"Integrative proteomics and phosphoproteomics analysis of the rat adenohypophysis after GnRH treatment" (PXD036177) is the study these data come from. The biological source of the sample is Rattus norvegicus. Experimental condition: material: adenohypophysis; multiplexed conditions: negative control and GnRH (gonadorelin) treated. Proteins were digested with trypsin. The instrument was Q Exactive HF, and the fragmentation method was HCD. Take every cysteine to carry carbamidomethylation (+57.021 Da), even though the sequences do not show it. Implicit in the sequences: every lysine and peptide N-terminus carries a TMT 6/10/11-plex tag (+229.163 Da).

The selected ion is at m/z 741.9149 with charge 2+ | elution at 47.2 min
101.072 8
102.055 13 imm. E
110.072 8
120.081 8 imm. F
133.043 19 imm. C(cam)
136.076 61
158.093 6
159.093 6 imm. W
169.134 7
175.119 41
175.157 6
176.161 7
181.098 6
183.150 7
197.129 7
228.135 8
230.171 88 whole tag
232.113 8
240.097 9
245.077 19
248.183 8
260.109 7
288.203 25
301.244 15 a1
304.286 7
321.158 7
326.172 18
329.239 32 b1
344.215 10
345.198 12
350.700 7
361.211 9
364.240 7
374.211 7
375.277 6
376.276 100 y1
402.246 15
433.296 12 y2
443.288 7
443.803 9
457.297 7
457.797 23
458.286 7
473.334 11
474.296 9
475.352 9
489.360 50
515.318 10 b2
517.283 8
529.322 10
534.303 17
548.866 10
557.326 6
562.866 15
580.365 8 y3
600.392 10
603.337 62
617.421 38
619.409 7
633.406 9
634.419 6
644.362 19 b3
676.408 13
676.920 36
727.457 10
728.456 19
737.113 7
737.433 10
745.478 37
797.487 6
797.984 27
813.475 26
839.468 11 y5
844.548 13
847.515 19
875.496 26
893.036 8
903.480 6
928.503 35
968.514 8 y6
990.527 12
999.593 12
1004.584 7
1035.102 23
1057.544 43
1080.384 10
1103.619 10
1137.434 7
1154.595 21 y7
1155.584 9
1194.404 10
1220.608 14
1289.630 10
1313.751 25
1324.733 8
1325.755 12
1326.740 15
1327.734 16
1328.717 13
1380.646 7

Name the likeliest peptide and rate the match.
VWEVCFGK
Estimated confidence: secure, 99%
Other candidates: nothing close

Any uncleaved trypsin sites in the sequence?
No, none.

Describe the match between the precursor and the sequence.
The theoretical value, m/z 741.9126, yields a relative error of +3.1 ppm.